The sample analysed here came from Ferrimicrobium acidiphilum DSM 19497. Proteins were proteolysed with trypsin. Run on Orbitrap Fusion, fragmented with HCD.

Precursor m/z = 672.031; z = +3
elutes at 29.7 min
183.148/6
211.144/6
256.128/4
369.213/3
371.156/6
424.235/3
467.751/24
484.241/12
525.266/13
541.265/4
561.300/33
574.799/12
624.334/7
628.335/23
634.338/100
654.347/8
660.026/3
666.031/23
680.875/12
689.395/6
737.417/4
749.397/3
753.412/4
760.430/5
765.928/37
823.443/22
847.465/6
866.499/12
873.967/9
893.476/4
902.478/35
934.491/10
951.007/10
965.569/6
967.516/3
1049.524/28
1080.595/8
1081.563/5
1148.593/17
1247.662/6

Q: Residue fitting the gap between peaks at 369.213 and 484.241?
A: Between the peaks lies a gap of 115.028, matching asparagine (N) with deamidation, for which the residue mass is 115.027.

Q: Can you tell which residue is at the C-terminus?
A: R, arginine.

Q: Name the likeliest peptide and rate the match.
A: LPGTN[Deamidated]GLLVVN[Deamidated]SSAKPSTTR
P(correct): 0.99

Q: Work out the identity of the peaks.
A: a2 183.148; b2 211.144; int. PGT 256.128; b4 369.213; int. PGTN[Deamidated] 371.156; y8^2 424.235; y9^2 467.751; b5 484.241; y10^2 525.266; b6 541.265; y5 561.300; y11^2 574.799; y12^2 624.334; y19^3 634.338; b7 654.347; prec-18^3 666.031; y13^2 680.875; y6 689.395; y14^2 737.417; y7 760.430; y15^2 765.928; y16^2 823.443; y8 847.465; b9 866.499; y17^2 873.967; y18-18^2 893.476; y18^2 902.478; y9 934.491; y19^2 951.007; b10 965.569; y10 1049.524; b11 1080.595; y11 1148.593; y12 1247.662